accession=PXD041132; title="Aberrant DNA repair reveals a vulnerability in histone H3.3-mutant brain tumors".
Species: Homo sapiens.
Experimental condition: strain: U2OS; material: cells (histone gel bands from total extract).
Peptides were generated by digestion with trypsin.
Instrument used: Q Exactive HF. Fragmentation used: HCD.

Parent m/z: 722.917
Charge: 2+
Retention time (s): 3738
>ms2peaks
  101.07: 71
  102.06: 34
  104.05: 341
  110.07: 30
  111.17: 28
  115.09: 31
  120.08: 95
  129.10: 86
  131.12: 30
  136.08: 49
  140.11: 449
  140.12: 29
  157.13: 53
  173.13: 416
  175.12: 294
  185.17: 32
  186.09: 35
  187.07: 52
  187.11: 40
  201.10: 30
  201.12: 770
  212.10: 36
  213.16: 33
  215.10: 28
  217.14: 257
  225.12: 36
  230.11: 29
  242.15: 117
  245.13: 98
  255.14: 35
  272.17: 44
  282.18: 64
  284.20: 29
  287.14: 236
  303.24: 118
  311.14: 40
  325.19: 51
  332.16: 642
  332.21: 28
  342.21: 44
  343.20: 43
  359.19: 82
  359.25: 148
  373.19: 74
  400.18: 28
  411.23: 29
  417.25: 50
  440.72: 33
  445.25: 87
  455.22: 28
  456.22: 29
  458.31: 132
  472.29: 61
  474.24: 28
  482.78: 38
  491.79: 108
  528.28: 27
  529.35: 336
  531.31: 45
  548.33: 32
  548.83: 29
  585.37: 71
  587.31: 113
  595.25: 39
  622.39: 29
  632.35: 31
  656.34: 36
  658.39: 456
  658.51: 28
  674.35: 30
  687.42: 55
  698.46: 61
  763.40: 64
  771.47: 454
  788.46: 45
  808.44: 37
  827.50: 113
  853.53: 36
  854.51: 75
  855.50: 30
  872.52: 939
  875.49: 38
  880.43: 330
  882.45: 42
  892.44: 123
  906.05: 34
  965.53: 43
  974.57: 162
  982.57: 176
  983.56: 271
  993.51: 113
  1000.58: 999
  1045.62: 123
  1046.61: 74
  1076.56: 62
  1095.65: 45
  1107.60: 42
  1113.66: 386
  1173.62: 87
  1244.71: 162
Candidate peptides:
1. SLMIQTLEAVK(+56.03)R (prob. 90%)
Theoretical neutral mass: 1443.8119 Da
Share of listed intensity explained: 65%
Bonds covered: 9 of 11
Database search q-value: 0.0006
Measured neutral mass: 1443.819 Da
Order taken from the database: S1-L2, V10-K11
What each peak is: 101.07 = imm(Q) | 102.06 = imm(E) | 104.05 = imm(M) | 173.13 = a2 | 175.12 = y1 | 201.12 = b2 | 212.10 = internal QT-H2O | 217.14 = internal LM-CO | 230.11 = internal QT | 242.15 = internal IQ | 245.13 = internal LM | 284.20 = internal VK(+56.03) | 325.19 = internal IQT-H2O | 332.16 = b3 | 342.21 = y2-NH3 | 343.20 = internal IQT | 373.19 = internal MIQ | 417.25 = a4 | 445.25 = b4 | 458.31 = y3 | 491.79 = y8-H2O++ | 529.35 = y4 | 548.33 = y9-H2O++ | 656.34 = b6-H2O | 658.39 = y5 | 674.35 = b6 | 771.47 = y6 | 854.51 = y7-H2O | 855.50 = y7-NH3 | 872.52 = y7 | 982.57 = y8-H2O | 983.56 = y8-NH3 | 1000.58 = y8 | 1095.65 = y9-H2O | 1113.66 = y9 | 1244.71 = y10